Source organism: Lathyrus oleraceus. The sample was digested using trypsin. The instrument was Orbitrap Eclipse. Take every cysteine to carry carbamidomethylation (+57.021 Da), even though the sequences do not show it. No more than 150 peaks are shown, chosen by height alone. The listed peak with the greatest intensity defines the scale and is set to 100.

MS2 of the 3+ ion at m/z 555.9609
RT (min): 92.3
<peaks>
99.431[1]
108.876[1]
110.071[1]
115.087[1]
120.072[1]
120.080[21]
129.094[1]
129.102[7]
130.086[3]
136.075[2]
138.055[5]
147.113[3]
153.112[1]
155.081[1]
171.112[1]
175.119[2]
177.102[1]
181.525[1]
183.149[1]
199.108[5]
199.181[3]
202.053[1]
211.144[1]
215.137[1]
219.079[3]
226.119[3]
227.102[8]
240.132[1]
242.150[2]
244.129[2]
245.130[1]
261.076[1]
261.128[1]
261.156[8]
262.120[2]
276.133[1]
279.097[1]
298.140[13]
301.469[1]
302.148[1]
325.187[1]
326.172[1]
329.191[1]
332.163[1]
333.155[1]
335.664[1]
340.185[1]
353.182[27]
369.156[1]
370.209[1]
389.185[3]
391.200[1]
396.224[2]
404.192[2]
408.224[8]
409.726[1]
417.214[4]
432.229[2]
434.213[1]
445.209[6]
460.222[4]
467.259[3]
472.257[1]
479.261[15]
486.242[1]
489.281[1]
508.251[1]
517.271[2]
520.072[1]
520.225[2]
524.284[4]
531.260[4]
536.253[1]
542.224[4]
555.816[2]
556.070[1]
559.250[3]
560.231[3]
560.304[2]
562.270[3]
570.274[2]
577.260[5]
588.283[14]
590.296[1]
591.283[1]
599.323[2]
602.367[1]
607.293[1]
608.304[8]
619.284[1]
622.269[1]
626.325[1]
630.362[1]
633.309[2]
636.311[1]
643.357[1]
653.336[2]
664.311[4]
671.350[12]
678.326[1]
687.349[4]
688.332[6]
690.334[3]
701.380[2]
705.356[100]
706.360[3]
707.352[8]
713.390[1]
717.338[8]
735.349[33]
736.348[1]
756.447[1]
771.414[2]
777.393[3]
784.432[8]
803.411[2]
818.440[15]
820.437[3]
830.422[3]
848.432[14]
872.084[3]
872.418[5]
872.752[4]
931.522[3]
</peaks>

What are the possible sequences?
AM[+15.9949]LGAAGFIIPEAFNK
Reliability: almost certain

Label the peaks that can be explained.
y1+ 147.11
y2+ 261.16
y3+ 408.22
y4+ 479.26
y4++ 240.13
y5+ 608.30
y6+ 705.36
y6++ 353.18
y7+ 818.44
y7++ 409.73
y8+ 931.52
b2+ 219.08
b3+ 332.16
b4+ 389.19
b5+ 460.22
b6+ 531.26
b7+ 588.28
b8+ 735.35
b9+ 848.43
y1-H2O+ 129.10
y1-NH3+ 130.09
y2-NH3+ 244.13
y3-NH3+ 391.20
y5-H2O+ 590.30
y5-NH3+ 591.28
y6-H2O+ 687.35
y6-NH3+ 688.33
b2-CH4SO+ 155.08
b4-CH4SO+ 325.19
b5-CH4SO+ 396.22
b6-CH4SO+ 467.26
b7-CH4SO+ 524.28
b7-H2O+ 570.27
b8-CH4SO+ 671.35
b8-H2O+ 717.34
b9-CH4SO+ 784.43
b9-H2O+ 830.42
a5+ 432.23
a8+ 707.35
a9+ 820.44
internal LG 171.11
internal IP-CO 183.15
internal PE-CO 199.11
internal IP 211.14
internal PE 227.10
internal LGA 242.15
internal M[+15.9949]L 261.13
internal FN 262.12
internal AGF 276.13
internal PEA 298.14
internal AFN 333.16
internal IPE 340.19
internal PEAF 445.21
internal PEAFN 559.25
imm F 120.08
y6+ M+1 706.36
b8+ M+1 736.35

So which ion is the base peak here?
The m/z 705.356 peak is y6+, meaning the last 6 residues (PEAFNK), charge 1+.

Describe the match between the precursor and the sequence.
Referenced to the computed m/z of 555.9605, the error is +0.8 ppm.

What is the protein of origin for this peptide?
Chlorophyll a-b binding protein, chloroplastic (KIW84_013191, A0A9D5GXR9, Pisum sativum), residues 129 to 144; number of other genes with the same peptide: 1.

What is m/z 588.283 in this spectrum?
You are looking at b7+ at m/z 588.283, which corresponds to the first 7 residues (AMLGAAG), charge 1+.